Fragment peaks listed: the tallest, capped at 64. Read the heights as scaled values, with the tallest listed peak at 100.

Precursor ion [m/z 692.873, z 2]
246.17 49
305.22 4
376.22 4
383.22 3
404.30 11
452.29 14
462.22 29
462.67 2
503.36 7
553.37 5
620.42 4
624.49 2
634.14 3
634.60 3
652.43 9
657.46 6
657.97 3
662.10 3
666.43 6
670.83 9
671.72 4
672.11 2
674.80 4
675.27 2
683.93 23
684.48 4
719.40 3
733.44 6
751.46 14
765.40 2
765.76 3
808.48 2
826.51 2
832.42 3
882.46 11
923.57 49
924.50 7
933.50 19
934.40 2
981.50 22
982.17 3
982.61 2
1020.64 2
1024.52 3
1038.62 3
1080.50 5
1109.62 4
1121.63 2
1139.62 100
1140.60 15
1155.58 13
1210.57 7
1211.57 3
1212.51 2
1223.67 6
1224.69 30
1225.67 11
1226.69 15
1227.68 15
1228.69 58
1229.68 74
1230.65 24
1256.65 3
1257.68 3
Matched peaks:
| m/z | ion |
|---|---|
| 246.17 | y2 |
| 452.29 | b1 |
| 462.22 | y4 |
| 553.37 | b2 |
| 624.49 | a3 |
| 652.43 | b3 |
| 683.93 | p-H2O²⁺ |
| 751.46 | b4 |
| 808.48 | b5 |
| 832.42 | y8 |
| 923.57 | b6 |
| 924.50 | b6 isotope |
| 933.50 | y9 |
| 934.40 | y9 isotope |
| 1024.52 | b7 |
| 1121.63 | b8-H2O |
| 1139.62 | b8 |
| 1140.60 | b8 isotope |
| 1210.57 | b9 |
| 1211.57 | b9 isotope |
Assignment: [+304.2071]-FTVVGDTDAR
ID confidence: very strong
Molecular formula: C54[13C]7H98N14[15N]2O20 | Bonds covered: 9 of 9 | Species: Streptomyces formicae | Measured neutral mass: 1383.731 Da

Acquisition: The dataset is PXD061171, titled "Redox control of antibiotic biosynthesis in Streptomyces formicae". Origin (species): Streptomyces formicae. Sample details: material: whole-cell biomass; medium: SFM agar; time: 5 days growth. The protein sample was treated with trypsin for digestion. Instrument: Orbitrap Eclipse, CID. Fragment m/z values are accurate only to about 0.5.